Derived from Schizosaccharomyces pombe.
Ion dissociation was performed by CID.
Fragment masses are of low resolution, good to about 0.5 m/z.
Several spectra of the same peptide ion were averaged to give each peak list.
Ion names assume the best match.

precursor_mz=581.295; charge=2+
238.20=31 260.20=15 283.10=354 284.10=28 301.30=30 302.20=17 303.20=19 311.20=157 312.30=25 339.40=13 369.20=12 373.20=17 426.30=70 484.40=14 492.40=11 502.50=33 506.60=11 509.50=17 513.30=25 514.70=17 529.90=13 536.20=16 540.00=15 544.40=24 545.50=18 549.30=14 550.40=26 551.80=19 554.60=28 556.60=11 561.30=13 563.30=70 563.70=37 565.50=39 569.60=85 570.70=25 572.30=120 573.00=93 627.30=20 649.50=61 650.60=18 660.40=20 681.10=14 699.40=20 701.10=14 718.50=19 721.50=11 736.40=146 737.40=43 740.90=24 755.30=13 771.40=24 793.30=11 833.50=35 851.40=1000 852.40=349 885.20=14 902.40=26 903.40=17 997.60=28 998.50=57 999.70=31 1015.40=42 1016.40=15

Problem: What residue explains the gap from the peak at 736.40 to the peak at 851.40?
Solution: For a gap of 115.00, the match is aspartate (D), with residue mass 115.03.

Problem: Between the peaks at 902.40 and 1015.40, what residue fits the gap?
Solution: Gap: 113.00 | Match: leucine or isoleucine (L/I) | Residue mass: 113.08

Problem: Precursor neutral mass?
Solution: 1160.575 Da [(m/z − 1.00728) × 2].

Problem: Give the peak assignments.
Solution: y7 = 851.40 | a2 = 283.10 | y7 13C = 852.40 | b2 = 311.20 | y6 = 736.40 | prec-18^2 = 572.30 | y5 = 649.50 | y8 = 998.50 | y6 13C = 737.40 | b8 = 1015.40 | y7-18 = 833.50 | y4 = 502.50 | b8-18 = 997.60 | b7 = 902.40 | b4 = 513.30 | b6-18 = 771.40 | b5 = 660.40 | y5 13C = 650.60 | b7 13C = 903.40 | b8 13C = 1016.40

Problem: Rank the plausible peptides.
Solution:
1) YFDSFEILK (confidence 99%)